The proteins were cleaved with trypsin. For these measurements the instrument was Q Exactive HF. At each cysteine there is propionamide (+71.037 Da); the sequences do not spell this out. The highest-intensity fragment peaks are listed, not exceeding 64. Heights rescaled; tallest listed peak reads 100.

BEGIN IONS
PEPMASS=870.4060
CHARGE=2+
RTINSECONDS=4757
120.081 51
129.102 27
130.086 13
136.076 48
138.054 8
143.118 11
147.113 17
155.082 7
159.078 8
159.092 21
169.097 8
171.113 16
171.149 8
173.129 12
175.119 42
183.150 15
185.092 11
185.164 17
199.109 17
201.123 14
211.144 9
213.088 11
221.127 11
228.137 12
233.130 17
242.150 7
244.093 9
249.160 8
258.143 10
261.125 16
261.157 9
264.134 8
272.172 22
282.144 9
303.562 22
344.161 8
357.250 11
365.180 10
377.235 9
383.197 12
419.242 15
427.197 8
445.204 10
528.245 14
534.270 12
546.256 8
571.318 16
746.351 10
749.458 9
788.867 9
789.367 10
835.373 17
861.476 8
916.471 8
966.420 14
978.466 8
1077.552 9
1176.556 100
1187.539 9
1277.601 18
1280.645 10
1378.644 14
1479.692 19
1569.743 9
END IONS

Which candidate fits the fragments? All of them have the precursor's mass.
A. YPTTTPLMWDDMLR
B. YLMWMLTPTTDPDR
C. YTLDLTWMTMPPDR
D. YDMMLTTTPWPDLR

YPTTTPLMWDDMLR, listed as A.

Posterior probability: 0.99
Assignments:
1176.556: y9
136.076: imm(Y)
175.119: y1
159.092: imm(W)
1479.692: y12
1277.601: y10
199.109: int(PT)
233.130: a2
835.373: y6
171.113: int(PT-CO)
261.125: b2
419.242: y3
183.150: int(PL-CO)
966.420: y7
1378.644: y11
534.270: y4
445.204: b4-H2O
789.367: y13^2+ isotope
211.144: int(PL)
788.867: y13^2+
344.161: b3-H2O
546.256: b5-H2O